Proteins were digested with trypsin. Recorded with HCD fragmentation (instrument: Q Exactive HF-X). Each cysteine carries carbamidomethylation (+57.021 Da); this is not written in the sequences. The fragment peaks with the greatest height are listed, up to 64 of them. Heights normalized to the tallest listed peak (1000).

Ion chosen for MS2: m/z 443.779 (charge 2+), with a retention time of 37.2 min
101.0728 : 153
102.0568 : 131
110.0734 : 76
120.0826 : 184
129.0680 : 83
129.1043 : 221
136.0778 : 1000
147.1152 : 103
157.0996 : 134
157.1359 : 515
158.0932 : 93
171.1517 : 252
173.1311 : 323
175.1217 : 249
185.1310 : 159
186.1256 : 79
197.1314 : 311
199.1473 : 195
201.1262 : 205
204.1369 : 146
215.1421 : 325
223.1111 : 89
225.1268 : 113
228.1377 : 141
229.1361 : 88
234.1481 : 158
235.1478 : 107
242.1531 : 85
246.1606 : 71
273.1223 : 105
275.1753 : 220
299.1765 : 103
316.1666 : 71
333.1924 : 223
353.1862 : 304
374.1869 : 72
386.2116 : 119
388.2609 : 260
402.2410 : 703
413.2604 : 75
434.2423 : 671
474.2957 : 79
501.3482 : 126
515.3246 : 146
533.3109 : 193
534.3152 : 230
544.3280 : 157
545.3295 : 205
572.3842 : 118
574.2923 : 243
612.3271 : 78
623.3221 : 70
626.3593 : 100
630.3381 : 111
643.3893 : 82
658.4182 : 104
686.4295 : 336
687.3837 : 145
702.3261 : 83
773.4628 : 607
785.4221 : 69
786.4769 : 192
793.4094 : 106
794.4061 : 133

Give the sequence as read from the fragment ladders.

The precursor's neutral mass is 885.543 Da, given m/z 443.779 and charge 2+.

y ions in order from the C-terminus, measured from water plus a proton (19.018):
y1 147.1152: +128.0974 = K
y2 204.1369: +57.0217 = G
y3 275.1753: +71.0384 = A
y4 388.2609: +113.0856 = L/I
y5 501.3482: +113.0873 = L/I
y6 572.3842: +71.0360 = A
y7 686.4295: +114.0453 = N
y8 773.4628: +87.0333 = S
MH+ minus the last y ion: 113.09 = L/I

Beginning at a proton (1.007), read the b ions from the N-terminus:
b2 201.1262: +200.1189 = a gap that could be L/I + S, or T + V
b4 386.2116: +185.0854 = a gap that could be A + N, or G + Q

The peptide that matches is ISNAILAGK, with a calculated mass of 885.528 Da. Caveat: nothing in these steps tells L from I.

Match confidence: high
Labelled peaks:
| m/z | ion |
|---|---|
| 129.1043 | y1-H2O |
| 147.1152 | y1 |
| 173.1311 | a2 |
| 186.1256 | y2-H2O |
| 201.1262 | b2 |
| 204.1369 | y2 |
| 275.1753 | y3 |
| 386.2116 | b4 |
| 388.2609 | y4 |
| 501.3482 | y5 |
| 572.3842 | y6 |
| 686.4295 | y7 |
| 773.4628 | y8 |